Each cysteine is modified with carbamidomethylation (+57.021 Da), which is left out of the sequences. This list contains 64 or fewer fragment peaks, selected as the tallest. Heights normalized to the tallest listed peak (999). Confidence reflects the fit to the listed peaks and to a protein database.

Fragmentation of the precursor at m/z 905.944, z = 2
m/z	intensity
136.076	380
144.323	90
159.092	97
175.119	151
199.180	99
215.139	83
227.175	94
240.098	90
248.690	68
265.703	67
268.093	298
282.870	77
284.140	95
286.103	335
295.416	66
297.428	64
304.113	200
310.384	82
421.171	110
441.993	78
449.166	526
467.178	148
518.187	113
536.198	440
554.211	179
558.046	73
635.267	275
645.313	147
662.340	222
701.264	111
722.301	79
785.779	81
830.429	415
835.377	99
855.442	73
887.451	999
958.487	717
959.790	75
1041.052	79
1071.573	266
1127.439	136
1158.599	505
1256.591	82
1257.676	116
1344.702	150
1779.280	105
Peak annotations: 175.119 (y1) | 662.340 (y5) | 830.429 (y7) | 887.451 (y8) | 958.487 (y9) | 1071.573 (y10) | 1158.599 (y11) | 1257.676 (y12) | 1344.702 (y13) | 304.113 (b3) | 467.178 (b4) | 554.211 (b5) | 645.313 (y5-NH3) | 286.103 (b3-H2O) | 449.166 (b4-H2O) | 536.198 (b5-H2O) | 635.267 (b6-H2O) | 722.301 (b7-H2O) | 835.377 (b8-H2O) | 284.140 (PW internal) | 136.076 (imm. Y) | 159.092 (imm. W)
Sequences that fit:
1. [Acetyl]-SSSYSVSLAGPAPWGFR (confident)
PTMs: acetylation on the N-terminus | Theoretical neutral mass: 1809.8686 Da | Explained intensity: 74% | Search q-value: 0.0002 | Protein's organism: Sparus aurata | Neutral mass: 1809.873 Da | Order not shown by the fragments: S1-S3, P11-A12, P13-F16

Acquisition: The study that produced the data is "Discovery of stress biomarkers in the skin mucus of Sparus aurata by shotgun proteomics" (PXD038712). The sample was sourced from Sparus aurata. enzyme=trypsin. Spectrometer: Q Exactive.